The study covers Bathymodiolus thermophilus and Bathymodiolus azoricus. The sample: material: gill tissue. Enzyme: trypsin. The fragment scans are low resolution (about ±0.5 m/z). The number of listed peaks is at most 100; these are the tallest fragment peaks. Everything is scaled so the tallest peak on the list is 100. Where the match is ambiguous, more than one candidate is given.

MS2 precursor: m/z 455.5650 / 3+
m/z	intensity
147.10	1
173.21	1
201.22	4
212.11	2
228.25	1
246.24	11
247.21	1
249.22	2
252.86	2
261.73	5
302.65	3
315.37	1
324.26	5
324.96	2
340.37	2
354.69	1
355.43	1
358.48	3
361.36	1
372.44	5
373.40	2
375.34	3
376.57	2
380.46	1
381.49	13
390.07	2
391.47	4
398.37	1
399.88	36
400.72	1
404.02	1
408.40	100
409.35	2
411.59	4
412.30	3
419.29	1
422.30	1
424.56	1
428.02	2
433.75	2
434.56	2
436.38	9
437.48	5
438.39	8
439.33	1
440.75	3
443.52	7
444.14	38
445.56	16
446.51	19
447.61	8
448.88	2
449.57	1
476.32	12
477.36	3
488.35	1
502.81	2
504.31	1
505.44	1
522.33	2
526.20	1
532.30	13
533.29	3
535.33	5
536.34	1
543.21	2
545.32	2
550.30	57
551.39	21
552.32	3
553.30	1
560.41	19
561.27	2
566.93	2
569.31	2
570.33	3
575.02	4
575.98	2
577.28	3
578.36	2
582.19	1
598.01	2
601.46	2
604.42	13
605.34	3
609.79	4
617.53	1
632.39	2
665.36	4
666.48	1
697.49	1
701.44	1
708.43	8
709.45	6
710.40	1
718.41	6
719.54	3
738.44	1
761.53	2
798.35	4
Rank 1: EHLGLPNQDDVK
Est. probability: 99%
PTMs: none | Intensity explained: 38% | Bonds covered: 5 of 11 | Precursor neutral mass: 1363.673 Da
Ions assigned: 246.24 [y2] | 324.26 [b6++] | 381.49 [b7++] | 408.40 [y7++] | 436.38 [b8-H2O++] | 445.56 [b8++] | 476.32 [y4] | 477.36 [y4 M+1] | 532.30 [b5-H2O] | 533.29 [b5-H2O M+1] | 560.41 [b10++] | 604.42 [y5] | 605.34 [y5 M+1] | 718.41 [y6] | 719.54 [y6 M+1]